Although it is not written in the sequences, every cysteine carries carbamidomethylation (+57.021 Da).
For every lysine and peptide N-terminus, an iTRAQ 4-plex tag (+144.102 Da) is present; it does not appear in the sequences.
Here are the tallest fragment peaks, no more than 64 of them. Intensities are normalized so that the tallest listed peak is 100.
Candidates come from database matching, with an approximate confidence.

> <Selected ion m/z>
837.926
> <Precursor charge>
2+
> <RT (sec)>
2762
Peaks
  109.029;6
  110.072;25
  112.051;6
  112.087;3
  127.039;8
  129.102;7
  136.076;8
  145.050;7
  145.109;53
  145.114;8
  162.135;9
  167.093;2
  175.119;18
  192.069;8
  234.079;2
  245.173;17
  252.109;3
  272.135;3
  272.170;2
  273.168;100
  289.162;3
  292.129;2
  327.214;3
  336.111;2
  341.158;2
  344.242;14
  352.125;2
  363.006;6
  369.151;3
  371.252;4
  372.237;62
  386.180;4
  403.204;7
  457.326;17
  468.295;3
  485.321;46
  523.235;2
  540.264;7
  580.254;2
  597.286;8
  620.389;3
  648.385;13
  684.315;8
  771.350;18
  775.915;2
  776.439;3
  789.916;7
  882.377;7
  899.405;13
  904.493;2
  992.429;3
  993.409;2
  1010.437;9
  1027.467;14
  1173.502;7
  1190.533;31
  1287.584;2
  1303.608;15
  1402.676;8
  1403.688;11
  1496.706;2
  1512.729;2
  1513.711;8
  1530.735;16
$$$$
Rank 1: QVLYQQSSGHNNR
Match confidence: high
Chemical formula: C67[13C]3H111N24[15N]O23
Monoisotopic mass: 1673.8356 Da
Matched intensity: 81%
Backbone bonds with an ion: 12 of 12
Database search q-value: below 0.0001
Protein match: Mammalian ependymin-related protein 1 (Epdr1, Q99M71)
Precursor neutral mass: 1673.837 Da
Order not fixed by the main ion series: none
Identified fragments: 175.119 is y_1, 289.162 is y_2, 403.204 is y_3, 540.264 is y_4, 597.286 is y_5, 684.315 is y_6, 771.350 is y_7, 386.180 is y_7(2+), 899.405 is y_8, 1027.467 is y_9, 1190.533 is y_10, 1303.608 is y_11, 1402.676 is y_12, 273.168 is b_1, 372.237 is b_2, 485.321 is b_3, 648.385 is b_4, 776.439 is b_5, 904.493 is b_6, 272.135 is y_2-NH3, 523.235 is y_4-NH3, 580.254 is y_5-NH3, 882.377 is y_8-NH3, 1010.437 is y_9-NH3, 1173.502 is y_10-NH3, 468.295 is b_3-NH3, 245.173 is a_1, 344.242 is a_2, 457.326 is a_3, 620.389 is a_4, 252.109 is internal HN, 292.129 is internal YQ, 369.151 is internal SSGH, 110.072 is Imm-H, 112.087 is Imm-R-NH3, 136.076 is Imm-Y, 145.109 is intact tag, 1403.688 is y_12 iso1

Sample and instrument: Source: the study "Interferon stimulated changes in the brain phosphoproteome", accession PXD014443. Sample origin: Mus musculus. Experimental condition: material: primary astrocytes; extract: singly phosphorylated peptides; fraction: 2. Digestion of the proteins employed trypsin. Run on Q Exactive.